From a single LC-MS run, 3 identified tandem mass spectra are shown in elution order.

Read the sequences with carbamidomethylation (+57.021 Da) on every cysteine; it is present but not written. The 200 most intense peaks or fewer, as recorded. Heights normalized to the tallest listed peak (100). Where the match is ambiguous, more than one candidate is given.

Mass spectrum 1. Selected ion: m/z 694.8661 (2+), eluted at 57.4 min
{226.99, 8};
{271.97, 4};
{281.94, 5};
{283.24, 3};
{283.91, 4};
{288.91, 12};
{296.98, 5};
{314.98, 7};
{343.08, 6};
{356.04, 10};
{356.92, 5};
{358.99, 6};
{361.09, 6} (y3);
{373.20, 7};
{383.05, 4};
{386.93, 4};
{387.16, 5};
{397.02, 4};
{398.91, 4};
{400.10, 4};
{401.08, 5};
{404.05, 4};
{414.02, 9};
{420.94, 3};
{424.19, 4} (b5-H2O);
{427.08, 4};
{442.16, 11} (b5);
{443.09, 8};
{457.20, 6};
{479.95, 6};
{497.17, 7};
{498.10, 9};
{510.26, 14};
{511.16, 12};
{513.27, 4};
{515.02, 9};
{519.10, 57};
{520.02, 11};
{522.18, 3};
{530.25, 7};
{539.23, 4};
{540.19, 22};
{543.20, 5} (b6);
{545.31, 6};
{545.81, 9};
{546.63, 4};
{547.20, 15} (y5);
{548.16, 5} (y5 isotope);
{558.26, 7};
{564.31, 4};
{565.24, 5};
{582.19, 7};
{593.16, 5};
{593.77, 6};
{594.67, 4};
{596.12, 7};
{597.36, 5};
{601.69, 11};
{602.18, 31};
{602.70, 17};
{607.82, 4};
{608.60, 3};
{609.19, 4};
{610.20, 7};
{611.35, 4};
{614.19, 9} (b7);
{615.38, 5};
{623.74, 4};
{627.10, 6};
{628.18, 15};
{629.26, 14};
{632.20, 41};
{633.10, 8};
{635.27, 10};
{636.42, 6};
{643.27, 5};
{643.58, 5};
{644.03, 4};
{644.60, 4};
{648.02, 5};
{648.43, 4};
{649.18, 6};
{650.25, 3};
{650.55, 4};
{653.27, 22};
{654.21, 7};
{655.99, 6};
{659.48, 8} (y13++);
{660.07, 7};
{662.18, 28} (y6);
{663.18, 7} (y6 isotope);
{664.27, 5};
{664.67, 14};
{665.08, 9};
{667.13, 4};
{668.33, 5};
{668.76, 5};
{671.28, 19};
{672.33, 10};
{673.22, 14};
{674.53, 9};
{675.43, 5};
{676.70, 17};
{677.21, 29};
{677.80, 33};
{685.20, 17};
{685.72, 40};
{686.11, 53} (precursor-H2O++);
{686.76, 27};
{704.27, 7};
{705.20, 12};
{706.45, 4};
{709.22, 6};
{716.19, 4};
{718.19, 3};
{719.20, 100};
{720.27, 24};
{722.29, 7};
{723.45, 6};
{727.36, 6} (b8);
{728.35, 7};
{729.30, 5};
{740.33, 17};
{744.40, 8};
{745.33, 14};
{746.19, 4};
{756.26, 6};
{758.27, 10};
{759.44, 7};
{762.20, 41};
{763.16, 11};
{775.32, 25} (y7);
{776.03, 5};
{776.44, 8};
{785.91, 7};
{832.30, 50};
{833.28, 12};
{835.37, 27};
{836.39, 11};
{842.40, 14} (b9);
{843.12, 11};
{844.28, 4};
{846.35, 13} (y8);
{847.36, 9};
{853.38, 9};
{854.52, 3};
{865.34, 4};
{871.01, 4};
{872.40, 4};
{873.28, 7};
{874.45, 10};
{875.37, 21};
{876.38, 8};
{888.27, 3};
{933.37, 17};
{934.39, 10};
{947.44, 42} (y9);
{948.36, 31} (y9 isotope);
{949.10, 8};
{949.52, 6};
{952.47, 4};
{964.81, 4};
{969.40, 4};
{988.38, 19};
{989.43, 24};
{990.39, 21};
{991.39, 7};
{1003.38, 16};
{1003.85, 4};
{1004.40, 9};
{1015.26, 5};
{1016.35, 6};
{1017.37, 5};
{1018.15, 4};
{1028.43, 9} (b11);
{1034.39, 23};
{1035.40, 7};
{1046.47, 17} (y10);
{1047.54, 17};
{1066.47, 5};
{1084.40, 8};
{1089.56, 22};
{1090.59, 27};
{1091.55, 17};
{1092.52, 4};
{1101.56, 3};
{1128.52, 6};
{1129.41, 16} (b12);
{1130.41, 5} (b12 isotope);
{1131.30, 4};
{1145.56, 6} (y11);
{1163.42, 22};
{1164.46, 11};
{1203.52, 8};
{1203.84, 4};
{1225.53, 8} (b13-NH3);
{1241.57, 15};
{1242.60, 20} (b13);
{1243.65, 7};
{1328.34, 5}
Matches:
- AGDVVTALN(+0.98)GETIK (near certain, 98%)
Modified residues: deamidation on N9
Error: -1.3 ppm
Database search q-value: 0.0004

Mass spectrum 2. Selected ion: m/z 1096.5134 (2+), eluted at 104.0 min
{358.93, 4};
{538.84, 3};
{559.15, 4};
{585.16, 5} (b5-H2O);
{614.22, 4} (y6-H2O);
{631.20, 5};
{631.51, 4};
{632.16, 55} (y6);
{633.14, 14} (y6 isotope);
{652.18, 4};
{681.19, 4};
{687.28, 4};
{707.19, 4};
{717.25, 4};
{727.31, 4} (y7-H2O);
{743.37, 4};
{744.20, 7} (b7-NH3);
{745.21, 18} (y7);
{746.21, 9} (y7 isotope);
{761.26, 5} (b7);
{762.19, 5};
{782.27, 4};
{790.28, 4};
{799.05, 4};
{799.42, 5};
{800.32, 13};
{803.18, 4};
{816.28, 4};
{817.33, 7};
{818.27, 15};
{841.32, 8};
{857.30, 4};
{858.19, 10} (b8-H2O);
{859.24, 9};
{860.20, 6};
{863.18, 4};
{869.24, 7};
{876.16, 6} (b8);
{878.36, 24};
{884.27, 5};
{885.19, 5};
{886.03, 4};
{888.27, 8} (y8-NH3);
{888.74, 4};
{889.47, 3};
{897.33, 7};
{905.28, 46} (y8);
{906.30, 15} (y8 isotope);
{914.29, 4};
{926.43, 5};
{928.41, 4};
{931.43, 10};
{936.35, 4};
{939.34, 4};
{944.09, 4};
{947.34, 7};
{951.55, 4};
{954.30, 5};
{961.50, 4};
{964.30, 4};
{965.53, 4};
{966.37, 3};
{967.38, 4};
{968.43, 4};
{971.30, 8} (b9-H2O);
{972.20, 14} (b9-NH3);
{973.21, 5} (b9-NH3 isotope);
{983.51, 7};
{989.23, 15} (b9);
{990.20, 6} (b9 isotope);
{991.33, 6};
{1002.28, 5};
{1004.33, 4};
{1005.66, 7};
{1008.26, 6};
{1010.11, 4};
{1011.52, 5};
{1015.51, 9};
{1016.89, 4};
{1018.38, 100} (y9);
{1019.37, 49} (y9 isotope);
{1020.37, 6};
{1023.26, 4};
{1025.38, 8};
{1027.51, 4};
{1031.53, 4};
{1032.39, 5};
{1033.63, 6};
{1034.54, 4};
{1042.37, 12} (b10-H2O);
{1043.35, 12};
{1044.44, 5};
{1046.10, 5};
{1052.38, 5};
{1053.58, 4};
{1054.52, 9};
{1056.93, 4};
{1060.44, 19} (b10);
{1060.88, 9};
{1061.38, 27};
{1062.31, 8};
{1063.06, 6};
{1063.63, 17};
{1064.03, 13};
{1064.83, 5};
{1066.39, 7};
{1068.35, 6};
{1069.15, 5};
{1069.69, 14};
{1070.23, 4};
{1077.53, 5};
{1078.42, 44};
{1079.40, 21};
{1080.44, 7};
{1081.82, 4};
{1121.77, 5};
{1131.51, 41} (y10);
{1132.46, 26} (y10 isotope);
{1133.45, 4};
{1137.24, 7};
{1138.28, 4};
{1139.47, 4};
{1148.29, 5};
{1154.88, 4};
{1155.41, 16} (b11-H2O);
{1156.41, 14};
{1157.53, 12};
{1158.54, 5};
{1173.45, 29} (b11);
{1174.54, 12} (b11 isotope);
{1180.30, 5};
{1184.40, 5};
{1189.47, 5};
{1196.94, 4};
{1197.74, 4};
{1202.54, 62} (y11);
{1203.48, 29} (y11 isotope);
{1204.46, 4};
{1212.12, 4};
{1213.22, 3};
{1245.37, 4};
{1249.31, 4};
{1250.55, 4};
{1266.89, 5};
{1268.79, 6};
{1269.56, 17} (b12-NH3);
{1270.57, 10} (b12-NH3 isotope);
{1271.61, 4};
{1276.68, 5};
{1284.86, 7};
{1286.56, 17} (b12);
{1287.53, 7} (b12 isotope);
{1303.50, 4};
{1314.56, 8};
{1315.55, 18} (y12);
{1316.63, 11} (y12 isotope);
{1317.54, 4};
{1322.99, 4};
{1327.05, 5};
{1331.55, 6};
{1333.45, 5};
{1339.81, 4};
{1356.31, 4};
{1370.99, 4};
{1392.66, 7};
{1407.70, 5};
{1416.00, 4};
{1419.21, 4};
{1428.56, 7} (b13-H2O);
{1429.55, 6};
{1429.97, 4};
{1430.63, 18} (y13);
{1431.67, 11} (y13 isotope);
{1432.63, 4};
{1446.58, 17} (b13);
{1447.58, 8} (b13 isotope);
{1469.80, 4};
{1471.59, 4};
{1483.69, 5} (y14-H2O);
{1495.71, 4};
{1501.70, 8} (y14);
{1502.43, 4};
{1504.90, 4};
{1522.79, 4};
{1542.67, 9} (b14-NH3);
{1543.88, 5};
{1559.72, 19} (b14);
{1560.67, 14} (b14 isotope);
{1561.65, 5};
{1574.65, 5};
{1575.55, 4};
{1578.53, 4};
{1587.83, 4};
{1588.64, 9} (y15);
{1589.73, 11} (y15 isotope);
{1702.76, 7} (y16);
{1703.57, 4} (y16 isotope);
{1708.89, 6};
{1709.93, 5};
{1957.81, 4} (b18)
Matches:
- EDMLNSADIAILCLPDDASK with an M+1 precursor (very likely, 95%)
- EDMLN(+0.98)SADIAILCLPDDASK (long shot, 5%)
The extra dalton could be deamidation or an isotope peak.
Modified residues: only the fixed ones
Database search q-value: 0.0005

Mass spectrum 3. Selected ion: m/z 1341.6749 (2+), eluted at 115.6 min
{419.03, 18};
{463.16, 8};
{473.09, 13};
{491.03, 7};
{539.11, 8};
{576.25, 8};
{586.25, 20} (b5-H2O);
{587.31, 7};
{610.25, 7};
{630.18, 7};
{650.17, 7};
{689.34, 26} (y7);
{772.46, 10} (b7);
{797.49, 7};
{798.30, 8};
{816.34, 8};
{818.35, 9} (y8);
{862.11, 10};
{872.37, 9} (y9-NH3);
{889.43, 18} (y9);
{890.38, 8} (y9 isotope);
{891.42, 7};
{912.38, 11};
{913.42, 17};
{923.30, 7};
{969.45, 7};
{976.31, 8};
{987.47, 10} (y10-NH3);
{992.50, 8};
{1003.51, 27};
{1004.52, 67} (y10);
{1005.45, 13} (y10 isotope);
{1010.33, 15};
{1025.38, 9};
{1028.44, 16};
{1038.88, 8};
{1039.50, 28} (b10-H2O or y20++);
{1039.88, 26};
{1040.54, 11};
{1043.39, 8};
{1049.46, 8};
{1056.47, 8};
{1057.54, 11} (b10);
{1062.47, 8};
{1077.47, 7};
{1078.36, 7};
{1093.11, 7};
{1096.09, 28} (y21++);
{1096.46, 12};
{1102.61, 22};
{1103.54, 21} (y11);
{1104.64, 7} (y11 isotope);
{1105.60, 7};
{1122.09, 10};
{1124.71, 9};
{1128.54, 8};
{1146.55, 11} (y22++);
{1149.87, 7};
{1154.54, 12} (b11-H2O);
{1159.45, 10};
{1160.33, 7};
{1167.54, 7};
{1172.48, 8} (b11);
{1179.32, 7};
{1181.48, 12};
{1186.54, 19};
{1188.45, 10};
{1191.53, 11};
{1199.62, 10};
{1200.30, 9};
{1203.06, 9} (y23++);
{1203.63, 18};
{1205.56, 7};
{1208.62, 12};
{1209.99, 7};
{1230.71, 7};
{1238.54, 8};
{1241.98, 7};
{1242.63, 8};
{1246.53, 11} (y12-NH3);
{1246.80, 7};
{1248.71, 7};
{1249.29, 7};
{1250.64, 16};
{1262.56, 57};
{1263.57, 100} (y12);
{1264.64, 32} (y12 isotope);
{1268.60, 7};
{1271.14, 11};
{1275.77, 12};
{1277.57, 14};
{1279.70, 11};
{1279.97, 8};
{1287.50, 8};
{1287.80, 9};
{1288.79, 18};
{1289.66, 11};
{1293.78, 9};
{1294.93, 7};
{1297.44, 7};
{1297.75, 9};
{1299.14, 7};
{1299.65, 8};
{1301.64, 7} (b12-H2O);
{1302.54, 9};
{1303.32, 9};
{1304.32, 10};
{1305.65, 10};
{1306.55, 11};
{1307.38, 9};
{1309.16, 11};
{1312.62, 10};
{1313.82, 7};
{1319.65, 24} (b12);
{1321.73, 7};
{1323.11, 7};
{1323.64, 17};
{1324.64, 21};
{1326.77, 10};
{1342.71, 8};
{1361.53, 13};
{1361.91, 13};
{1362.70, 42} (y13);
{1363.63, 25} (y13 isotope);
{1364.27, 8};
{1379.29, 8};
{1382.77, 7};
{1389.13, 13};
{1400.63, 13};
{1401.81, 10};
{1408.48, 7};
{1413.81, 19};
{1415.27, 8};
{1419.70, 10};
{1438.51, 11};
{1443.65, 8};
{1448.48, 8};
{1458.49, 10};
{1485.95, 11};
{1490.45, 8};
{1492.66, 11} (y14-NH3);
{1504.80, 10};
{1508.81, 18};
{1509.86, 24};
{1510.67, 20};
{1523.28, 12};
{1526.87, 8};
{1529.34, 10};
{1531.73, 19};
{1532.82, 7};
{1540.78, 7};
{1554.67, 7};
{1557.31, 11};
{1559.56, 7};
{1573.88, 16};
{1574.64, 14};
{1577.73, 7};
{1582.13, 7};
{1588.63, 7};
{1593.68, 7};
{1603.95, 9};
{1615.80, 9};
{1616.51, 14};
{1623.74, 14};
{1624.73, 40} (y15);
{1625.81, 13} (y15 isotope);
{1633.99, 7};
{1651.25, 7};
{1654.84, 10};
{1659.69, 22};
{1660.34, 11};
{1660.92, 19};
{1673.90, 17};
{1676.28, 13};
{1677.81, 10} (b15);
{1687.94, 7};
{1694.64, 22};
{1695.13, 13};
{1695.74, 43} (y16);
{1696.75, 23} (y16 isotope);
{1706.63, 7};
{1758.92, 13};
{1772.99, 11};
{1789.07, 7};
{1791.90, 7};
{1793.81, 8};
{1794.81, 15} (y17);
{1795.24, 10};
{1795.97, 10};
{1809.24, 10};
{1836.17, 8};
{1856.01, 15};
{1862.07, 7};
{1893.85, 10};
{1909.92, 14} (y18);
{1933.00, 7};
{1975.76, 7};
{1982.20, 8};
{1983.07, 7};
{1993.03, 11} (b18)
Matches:
- YILTLPADVADFVCVN(+0.98)AEGGGVPFR with an M+1 precursor (very likely, 90%)
Modified residues: deamidation on N16
From protein: Phosphoribosylformylglycinamidine synthase subunit PurL (purL, A0A7Y2R641)

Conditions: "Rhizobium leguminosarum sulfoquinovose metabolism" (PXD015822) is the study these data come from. Sample source (organism): Rhizobium cf. leguminosarum. Recorded for this sample: material: whole cell lysate; treatment: sulfoquinovose. Digestion protease: trypsin. Instrument used: LTQ Orbitrap Elite. Fragmentation used: CID. Low-resolution MS/MS; allow 0.5 m/z on fragment masses.